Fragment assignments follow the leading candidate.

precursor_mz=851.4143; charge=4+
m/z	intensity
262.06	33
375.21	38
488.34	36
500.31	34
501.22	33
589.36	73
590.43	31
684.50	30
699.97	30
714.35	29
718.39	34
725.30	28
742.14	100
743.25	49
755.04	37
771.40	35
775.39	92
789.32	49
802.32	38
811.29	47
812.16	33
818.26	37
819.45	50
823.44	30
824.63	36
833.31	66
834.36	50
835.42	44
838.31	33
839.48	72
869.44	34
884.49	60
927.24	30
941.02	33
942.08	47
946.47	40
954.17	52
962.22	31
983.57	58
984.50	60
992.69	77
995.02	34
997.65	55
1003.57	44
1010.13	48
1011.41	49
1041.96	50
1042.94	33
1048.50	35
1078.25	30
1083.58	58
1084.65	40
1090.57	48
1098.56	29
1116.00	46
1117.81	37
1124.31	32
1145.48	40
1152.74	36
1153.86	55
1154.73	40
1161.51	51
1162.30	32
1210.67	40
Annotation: none made
ID: unassigned
Measured neutral mass: 3401.628 Da

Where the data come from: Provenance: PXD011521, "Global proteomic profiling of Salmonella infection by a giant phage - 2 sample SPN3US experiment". Digestion protease: trypsin. The instrument in this experiment was LTQ Orbitrap Velos. Fragment tolerance: 0.5 m/z.